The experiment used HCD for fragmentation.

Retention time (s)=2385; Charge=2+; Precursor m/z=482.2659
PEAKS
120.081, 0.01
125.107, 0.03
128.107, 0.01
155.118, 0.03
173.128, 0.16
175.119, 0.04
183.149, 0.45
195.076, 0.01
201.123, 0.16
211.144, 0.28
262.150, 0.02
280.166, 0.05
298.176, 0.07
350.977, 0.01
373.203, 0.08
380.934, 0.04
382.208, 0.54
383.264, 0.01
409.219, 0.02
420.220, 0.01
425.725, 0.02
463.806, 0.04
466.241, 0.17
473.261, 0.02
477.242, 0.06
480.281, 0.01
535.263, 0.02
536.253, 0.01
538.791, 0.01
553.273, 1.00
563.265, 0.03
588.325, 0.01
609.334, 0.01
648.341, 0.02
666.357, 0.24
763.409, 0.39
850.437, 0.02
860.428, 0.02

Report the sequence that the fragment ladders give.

The neutral mass is 962.517 Da for the 2+ precursor at m/z 482.2659.

For the y series, read from the C-terminus and start from water plus a proton (19.018):
y1 175.119: +156.101 = R
y2 262.150: +87.031 = S
y3 409.219: +147.069 = F
y4 466.241: +57.022 = G
y5 553.273: +87.032 = S
y6 666.357: +113.084 = L/I
y7 763.409: +97.052 = P
y8 850.437: +87.028 = S
The gap from the last y ion to the whole peptide (MH+) is 113.09, which corresponds to L/I

b series | from N-terminus | start H+ (1.007):
b2 201.123: +200.116 = a gap that fits L/I + S, or T + V (order open)
b3 298.176: +97.053 = P

The peptide assignment is LSPLSGFSR, for which the calculated mass is 962.519 Da. The steps do not tell L from I, so the letters chosen there are not shown by the ladders.

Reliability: 99%
Explained peaks:
120.081	imm. F
173.128	a2
175.119	y1
183.149	int PL-CO
201.123	b2
211.144	int PL
262.150	y2
280.166	b3-H2O
298.176	b3
373.203	y7-H2O^2
382.208	y7^2
409.219	y3
425.725	y8^2
466.241	y4
473.261	p-H2O^2
480.281	b5-H2O
535.263	y5-H2O
553.273	y5
648.341	y6-H2O
666.357	y6
763.409	y7
850.437	y8